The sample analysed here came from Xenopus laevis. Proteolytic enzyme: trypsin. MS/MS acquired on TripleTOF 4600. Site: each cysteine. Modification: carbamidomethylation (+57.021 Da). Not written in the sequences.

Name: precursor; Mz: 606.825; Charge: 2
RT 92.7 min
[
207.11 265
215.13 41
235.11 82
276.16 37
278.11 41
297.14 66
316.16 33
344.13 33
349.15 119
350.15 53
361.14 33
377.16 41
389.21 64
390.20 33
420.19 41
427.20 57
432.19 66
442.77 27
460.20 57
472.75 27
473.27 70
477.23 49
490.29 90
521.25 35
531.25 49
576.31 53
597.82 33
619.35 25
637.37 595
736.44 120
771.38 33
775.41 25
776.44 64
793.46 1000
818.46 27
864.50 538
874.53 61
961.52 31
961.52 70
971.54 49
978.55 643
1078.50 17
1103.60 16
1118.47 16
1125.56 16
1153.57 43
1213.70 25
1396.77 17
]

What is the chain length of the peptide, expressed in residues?
Residue count: 11.

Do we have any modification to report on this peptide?
No reportable modification.

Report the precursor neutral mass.
A neutral mass of 1211.635 Da follows from (m/z − 1.00728) × 2.

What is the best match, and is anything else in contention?
AYNAGVFTLTR
How sure: very strong, 99%

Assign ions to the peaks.
y7 793.46 | y9 978.55 | y5 637.37 | y8 864.50 | a2 207.11 | y6 736.44 | b3 349.15 | y4 490.29 | b2 235.11 | y4-NH3 473.27 | y7-NH3 776.44 | internal YN 278.11 | b4 420.19 | y2 276.16 | parent-H2O++ 597.82 | y9-NH3 961.52 | y5-H2O 619.35